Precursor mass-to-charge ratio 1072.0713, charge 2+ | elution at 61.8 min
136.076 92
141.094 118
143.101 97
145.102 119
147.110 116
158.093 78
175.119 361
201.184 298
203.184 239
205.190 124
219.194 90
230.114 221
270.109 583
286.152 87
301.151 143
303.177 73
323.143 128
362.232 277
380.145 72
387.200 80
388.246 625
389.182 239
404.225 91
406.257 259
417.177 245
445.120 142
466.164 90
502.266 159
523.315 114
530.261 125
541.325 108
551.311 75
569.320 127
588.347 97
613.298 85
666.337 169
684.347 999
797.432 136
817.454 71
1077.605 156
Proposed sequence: (itraq8)-TYDLPGDFLTQALTQR
How sure: confident
Modified residues: an iTRAQ 8-plex tag on the N-terminus; Molecular formula: C89[13C]7H151N24[15N]O30; Monoisotopic mass: 2142.1264 Da; Explained intensity: 58%; Bond coverage: 10 of 15; Measured neutral mass: 2142.128 Da
Marked peaks: y1 (175.12); y2 (303.18); y3 (404.23); y5 (588.35); y7 (817.45); y9 (1077.61); b1 (406.26); b2 (569.32); b3 (684.35); b4 (797.43); y1-NH3 (158.09); y2-NH3 (286.15); y3-NH3 (387.20); b2-H2O (551.31); b3-H2O (666.34); a2 (541.33); internal-TQ (230.11); internal-PGD (270.11); internal-TQA (301.15); internal-PGDF (417.18); internal-PGDFL (530.26); Imm-Y (136.08)

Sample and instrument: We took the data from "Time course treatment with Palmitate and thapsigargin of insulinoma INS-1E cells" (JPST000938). The sample was taken from Rattus rattus. The sample: material: INS-1E insulinoma cells; strain: INS-1E. Digestion protease: trypsin. Instrument: LTQ Orbitrap Velos; fragmentation: HCD.